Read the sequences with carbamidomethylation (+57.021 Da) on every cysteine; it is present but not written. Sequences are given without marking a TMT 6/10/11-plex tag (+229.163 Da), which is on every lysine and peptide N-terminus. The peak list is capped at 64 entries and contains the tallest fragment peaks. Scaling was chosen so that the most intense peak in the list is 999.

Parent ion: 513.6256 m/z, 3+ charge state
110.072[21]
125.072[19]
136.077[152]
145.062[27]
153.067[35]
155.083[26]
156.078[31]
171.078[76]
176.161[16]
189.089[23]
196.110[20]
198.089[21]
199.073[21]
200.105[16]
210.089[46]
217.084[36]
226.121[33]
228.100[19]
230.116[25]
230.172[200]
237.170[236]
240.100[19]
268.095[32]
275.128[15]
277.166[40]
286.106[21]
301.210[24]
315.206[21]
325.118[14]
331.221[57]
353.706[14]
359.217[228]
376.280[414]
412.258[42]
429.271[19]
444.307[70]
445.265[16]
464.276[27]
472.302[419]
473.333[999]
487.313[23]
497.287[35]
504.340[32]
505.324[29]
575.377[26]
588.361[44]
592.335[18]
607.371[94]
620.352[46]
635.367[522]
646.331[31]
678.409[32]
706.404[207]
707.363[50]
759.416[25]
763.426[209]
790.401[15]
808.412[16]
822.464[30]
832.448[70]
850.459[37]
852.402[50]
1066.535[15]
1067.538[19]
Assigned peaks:
376.28 → y1 +K
473.33 → y2 +P
237.17 → y2++
588.36 → y3 +D
359.22 → b1 +E
472.30 → b2 +L
635.37 → b3 +Y
706.40 → b4 +A
763.43 → b5 +G
850.46 → b6 +S
1066.54 → b8 +TD
759.42 → y5-NH3
832.45 → b6-H2O
331.22 → a1
444.31 → a2
607.37 → a3
678.41 → a4
822.46 → a6
145.06 → int(GS)
171.08 → int(ST-H2O)
189.09 → int(ST)
199.07 → int(TD-H2O)
217.08 → int(TD)
136.08 → Imm-Y
230.17 → cleaved tag
1067.54 → b8 13C
Peptide matches:
  ELYAGSTDPK, high, 99%
Modified residues: only the fixed ones | Monoisotopic mass: 1537.8394 Da | Precursor mass error: +10.1 ppm | Share of listed intensity explained: 81% | Cleavages seen: 9 of 9 | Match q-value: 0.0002 | Precursor neutral mass: 1537.855 Da | Residues whose order the peaks leave open: none

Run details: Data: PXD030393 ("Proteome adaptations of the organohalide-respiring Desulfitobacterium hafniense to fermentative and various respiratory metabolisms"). The biological source of the sample is Desulfitobacterium hafniense DCB-2. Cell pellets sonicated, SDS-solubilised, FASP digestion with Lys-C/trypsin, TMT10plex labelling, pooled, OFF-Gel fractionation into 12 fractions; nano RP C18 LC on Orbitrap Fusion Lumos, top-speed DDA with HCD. Sample details: strain: DCB-2; material: cells; extract: OFF-Gel peptide fraction; fraction: 01. Protease for the digest: trypsin. Acquisition details: instrument Orbitrap Fusion Lumos, fragmentation HCD.